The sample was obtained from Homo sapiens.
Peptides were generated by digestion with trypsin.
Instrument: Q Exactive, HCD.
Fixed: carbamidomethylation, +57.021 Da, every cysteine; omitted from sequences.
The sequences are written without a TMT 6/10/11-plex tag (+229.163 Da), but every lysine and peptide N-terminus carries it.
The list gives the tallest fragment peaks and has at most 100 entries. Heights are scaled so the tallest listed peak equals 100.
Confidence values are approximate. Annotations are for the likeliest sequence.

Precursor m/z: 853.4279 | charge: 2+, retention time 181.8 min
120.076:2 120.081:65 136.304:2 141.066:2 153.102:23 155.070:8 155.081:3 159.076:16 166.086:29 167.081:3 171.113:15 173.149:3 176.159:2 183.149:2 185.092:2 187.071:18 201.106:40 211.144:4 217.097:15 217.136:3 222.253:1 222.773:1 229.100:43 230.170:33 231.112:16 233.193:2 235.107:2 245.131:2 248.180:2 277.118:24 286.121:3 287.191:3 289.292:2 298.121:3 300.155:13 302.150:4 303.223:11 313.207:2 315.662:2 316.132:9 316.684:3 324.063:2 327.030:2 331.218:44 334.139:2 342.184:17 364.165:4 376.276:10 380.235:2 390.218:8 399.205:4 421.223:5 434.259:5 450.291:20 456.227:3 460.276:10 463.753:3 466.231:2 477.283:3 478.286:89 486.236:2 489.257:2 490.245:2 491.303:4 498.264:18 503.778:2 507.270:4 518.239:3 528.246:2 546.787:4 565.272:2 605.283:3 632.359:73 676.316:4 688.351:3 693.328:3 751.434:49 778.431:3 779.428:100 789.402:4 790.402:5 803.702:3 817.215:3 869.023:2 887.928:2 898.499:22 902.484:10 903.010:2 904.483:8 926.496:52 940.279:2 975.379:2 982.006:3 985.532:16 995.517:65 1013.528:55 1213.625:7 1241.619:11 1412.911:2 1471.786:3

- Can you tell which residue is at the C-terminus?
  F (phenylalanine).

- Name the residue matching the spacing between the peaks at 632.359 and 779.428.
  For a gap of 147.069, the match is phenylalanine (F), with residue mass 147.068.

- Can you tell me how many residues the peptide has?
  Residue count: 13.

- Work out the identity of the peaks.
  - 166.09: y1
- 693.33: y6
- 331.22: b1
- 478.29: b2
- 632.36: b4
- 779.43: b5
- 926.50: b6
- 1013.53: b7
- 1241.62: b9
- 277.12: y2-H2O
- 334.14: y3-H2O
- 460.28: b2-H2O
- 995.52: b7-H2O
- 303.22: a1
- 450.29: a2
- 751.43: a5
- 898.50: a6
- 985.53: a7
- 1213.63: a9
- 155.08: internal PG
- 159.08: internal GE-CO
- 167.08: internal SP-H2O
- 171.11: internal LG
- 185.09: internal SP
- 187.07: internal GE
- 201.11: internal PM-CO
- 217.10: internal FS-H2O
- 217.14: internal ML-CO
- 229.10: internal PM
- 235.11: internal FS
- 245.13: internal ML
- 298.12: internal SPM-H2O
- 300.16: internal LGE
- 302.15: internal FPG
- 316.13: internal SPM
- 342.18: internal PML
- 399.21: internal PMLG
- 528.25: internal PMLGE
- 120.08: F immonium
- 230.17: tag ion

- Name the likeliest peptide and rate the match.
  TFPGFFSPMLGEF
Est. probability: 99%

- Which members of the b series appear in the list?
  b1, b2, b4, b5, b6, b7 and b9.

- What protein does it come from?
  Fibrinogen alpha chain (FGA, P02671), residues 528 to 540.

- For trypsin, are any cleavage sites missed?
  No, none.